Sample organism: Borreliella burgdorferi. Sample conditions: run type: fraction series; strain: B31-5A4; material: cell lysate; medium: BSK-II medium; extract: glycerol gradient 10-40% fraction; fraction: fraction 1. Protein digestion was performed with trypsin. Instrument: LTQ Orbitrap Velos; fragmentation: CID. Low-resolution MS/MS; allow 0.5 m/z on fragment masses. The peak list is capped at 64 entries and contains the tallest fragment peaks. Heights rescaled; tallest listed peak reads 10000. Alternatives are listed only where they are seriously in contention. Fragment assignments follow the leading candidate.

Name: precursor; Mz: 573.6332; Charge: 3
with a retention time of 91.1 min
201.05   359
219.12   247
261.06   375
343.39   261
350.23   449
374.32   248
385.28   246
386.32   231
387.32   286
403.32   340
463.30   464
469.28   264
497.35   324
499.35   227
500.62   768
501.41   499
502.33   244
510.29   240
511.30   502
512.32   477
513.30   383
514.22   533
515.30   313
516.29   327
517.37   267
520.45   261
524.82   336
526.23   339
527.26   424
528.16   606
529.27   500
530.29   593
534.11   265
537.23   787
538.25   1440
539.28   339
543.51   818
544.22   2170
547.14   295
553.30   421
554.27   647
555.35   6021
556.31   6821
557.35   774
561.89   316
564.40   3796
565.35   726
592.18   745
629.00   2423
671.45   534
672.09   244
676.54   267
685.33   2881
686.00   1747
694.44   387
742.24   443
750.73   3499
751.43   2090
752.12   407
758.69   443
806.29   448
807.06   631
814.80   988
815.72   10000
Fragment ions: 219.12 y2 +EA; 350.23 y3 +M; 463.30 y4 +I; 592.18 y5 +E; 671.45 b6; 564.40 b10 2+; 629.00 b11 2+ +E; 685.33 b12 2+ +I; 750.73 b13 2+ +M; 815.72 b14 2+ +E; 555.35 b10-H2O 2+
Proposed sequence: IDSILESKIQEIMEA
Certainty: 99%
Elemental formula: C74H127N17O27S
Calculated mass: 1717.8808 Da
Error: -1.8 ppm
Bond coverage: 6 of 14
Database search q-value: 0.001
Organism: Borreliella burgdorferi